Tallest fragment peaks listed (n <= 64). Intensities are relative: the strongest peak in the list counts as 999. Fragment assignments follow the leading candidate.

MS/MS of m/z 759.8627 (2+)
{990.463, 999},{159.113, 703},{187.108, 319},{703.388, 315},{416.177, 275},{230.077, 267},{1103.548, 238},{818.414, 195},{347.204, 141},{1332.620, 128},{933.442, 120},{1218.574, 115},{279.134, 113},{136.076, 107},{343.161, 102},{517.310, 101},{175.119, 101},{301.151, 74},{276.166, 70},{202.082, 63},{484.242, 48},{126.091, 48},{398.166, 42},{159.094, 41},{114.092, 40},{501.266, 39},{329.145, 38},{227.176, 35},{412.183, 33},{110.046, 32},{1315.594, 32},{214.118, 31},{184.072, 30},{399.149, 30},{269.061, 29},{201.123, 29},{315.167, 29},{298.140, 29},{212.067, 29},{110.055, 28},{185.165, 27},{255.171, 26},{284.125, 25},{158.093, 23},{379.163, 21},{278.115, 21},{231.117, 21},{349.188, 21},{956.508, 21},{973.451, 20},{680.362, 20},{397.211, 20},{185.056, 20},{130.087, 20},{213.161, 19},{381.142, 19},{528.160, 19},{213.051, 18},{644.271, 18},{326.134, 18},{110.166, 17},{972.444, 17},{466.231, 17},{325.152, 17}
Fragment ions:
  175.119 y(1)
  276.166 y(2)
  347.204 y(3)
  517.310 y(4)
  703.388 y(5)
  818.414 y(6)
  933.442 y(7)
  990.463 y(8)
  1103.548 y(9)
  1218.574 y(10)
  1332.620 y(11)
  187.108 b(2)
  301.151 b(3)
  416.177 b(4)
  158.093 y(1)-NH3
  972.444 y(8)-H2O
  1315.594 y(11)-NH3
  284.125 b(3)-NH3
  398.166 b(4)-H2O
  399.149 b(4)-NH3
  159.113 a(2)
  202.082 int ND-CO
  214.118 int VN
  230.077 int ND
  329.145 int VND
  343.161 int NDI
  126.091 Imm-K(ac)-NH3
  159.094 Imm-W
  973.451 y(8)-H2O isotope
Peptide: SVNDIGDDWK(ac)ATR
Reliability: almost certain
Mods: acetylation on K10; Calculated mass: 1517.7110 Da; Error: -0.1 ppm; From protein: Avidin (AVD, P02701); Protein positions: 126-138; Protein's organism: Gallus gallus; Neutral mass: 1517.711 Da; Peptide ends: one end was not made by the enzyme

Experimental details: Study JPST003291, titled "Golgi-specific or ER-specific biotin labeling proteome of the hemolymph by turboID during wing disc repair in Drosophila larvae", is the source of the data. The biological source of the sample is Drosophila melanogaster. The sample: material: larval hemolymph; genotype: fat body Mgat2-V5-TurboID (Golgi-targeted); treatment: wing disc ablation. The digest was prepared with trypsin. The spectra come from Q Exactive, and fragmentation was by HCD.